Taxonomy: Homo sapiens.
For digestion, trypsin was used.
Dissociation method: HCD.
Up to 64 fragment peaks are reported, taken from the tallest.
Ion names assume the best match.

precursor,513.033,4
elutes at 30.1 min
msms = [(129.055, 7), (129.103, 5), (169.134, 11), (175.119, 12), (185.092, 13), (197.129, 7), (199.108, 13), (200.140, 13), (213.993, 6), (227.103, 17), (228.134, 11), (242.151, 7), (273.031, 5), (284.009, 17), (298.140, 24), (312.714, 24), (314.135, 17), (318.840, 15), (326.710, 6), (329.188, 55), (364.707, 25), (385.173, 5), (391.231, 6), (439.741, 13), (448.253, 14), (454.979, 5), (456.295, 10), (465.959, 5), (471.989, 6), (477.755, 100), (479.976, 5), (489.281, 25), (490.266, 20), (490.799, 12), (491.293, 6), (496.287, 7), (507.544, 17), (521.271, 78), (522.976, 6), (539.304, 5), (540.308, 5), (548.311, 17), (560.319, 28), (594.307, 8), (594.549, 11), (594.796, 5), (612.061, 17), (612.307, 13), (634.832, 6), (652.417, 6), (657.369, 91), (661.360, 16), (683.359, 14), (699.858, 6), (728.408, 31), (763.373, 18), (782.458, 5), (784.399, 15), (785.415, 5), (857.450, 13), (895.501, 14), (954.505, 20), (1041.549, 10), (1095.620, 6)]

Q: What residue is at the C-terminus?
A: That is arginine (R).

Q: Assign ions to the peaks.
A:
* 175.12 = y1 +R
* 489.28 = y4 +GKE
* 560.32 = y5 +A
* 657.37 = y6 +P
* 329.19 = y6²⁺
* 728.41 = y7 +A
* 364.71 = y7²⁺
* 857.45 = y8 +E
* 954.51 = y9 +P
* 477.76 = y9²⁺
* 318.84 = y9³⁺
* 521.27 = y10²⁺ +S
* 634.83 = y12²⁺ +NI
* 129.10 = b2²⁺ +KK
* 456.30 = b4 +QA
* 652.42 = b6 +PV
* 326.71 = b6²⁺
* 391.23 = b7²⁺ +E
* 895.50 = b8 +N
* 448.25 = b8²⁺
* 1095.62 = b10 +IS
* 548.31 = b10²⁺
* 661.36 = b12²⁺ +PE
* 439.74 = b8-NH3²⁺
* 496.29 = b9-NH3²⁺
* 539.30 = b10-H2O²⁺
* 169.13 = internal PV-CO
* 185.09 = internal SP
* 197.13 = internal PV
* 199.11 = internal PE-CO
* 200.14 = internal NI-CO
* 227.10 = internal PE
* 228.13 = internal NI
* 298.14 = internal PEA
* 314.14 = internal SPE
* 385.17 = internal SPEA

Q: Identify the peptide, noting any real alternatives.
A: {"KKQAPVENISPEAPAGKER": "confident"}

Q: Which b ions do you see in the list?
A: b2, b4, b6, b7, b8, b10 and b12.

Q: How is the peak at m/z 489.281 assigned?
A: The peak at m/z 489.281 is y4: the last 4 residues (GKER), charge 1+.

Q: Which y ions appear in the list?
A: y1, y4, y5, y6, y7, y8, y9, y10 and y12.